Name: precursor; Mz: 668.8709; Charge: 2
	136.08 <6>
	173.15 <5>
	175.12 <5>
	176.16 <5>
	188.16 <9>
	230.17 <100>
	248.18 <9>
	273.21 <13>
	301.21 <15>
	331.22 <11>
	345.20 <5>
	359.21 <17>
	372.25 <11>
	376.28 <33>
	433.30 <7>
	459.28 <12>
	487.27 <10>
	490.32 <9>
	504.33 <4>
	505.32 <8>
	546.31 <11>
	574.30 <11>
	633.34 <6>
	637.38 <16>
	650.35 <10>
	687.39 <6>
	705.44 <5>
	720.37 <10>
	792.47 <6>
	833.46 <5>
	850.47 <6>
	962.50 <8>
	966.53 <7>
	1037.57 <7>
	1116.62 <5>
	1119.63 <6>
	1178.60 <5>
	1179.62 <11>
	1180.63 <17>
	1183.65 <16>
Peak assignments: 376.28 = y1, 433.30 = y2, 490.32 = y3, 650.35 = y4, 850.47 = y6, 359.21 = b1, 487.27 = b2, 574.30 = b3, 687.39 = b4, 331.22 = a1, 459.28 = a2, 546.31 = a3, 230.17 = tag ion
Leading candidate: (tmt)-EQSLC(cam)GGK(tmt) (confidence 0.99)
PTMs: a TMT 6/10/11-plex tag on the N-terminus, carbamidomethylation on C5 and a TMT 6/10/11-plex tag on K8
Molecular formula: C50[13C]8H99N13[15N]2O18S
Monoisotopic mass: 1335.7222 Da
Share of listed intensity explained: 52%
Bond coverage: 7 of 7
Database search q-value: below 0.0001
Protein: Integrin beta-2 (Itgb2, P11835)
Residues: 456-463
Residues whose order the peaks leave open: none

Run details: The sample comes from Mus musculus. Mouse model of Parkinson disease expressing A53T alpha-synuclein was compared with the same model carrying a mild mitochondrial protein import clogger (Ant1 mutant). Detergent-insoluble fractions of spinal cord were analysed by TMT proteomics to find co-aggregating mitochondrial proteins. The sample: material: spinal cord, Triton X-100 insoluble fraction; extract: 0.5% Triton X-100 insoluble fraction. The digesting enzyme was trypsin. Spectra from Orbitrap Fusion Lumos.